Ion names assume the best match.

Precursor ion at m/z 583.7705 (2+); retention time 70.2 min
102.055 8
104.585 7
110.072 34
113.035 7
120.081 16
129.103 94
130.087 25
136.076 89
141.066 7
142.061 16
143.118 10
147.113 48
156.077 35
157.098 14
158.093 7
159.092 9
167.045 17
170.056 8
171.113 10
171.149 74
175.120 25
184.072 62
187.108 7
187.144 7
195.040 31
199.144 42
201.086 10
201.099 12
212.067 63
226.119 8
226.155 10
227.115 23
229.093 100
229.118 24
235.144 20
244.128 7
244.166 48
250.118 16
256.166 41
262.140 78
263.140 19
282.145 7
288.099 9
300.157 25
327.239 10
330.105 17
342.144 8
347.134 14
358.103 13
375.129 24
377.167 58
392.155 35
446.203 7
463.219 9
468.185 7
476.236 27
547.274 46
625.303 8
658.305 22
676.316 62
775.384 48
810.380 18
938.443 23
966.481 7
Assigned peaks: y1 at 147.113, y2 at 262.140, y3 at 377.167, y4 at 476.236, y5 at 547.274, y6 at 676.316, y7 at 775.384, y8 at 938.443, b2 at 229.093, b3 at 392.155, y1-H2O at 129.103, y1-NH3 at 130.087, y2-H2O at 244.128, y6-H2O at 658.305, b2-NH3 at 212.067, b3-NH3 at 375.129, a2 at 201.099, int. AV-CO at 143.118, int. AV at 171.113, int. EA at 201.086, int. VE at 229.118, int. YV-CO at 235.144, int. YV at 263.140, int. VEA-H2O at 282.145, int. VEA at 300.157, int. YVEA at 463.219, imm(E) at 102.055, imm(Y) at 136.076
Best match: NNYVEAVDDK, probability 0.99
Modified residues: none | Elemental formula: C49H75N13O20 | Theoretical neutral mass: 1165.5251 Da | Explained intensity: 59% | Organism: Bordetella bronchiseptica | Observed mass: 1165.526 Da | Order not shown by the fragments: none

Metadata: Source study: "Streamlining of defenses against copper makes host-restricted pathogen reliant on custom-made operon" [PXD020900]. organism=Bordetella bronchiseptica. Conditions of this sample: material: cells; medium: Stainer-Scholte medium. The peptides result from digestion with trypsin. Recorded on Q Exactive.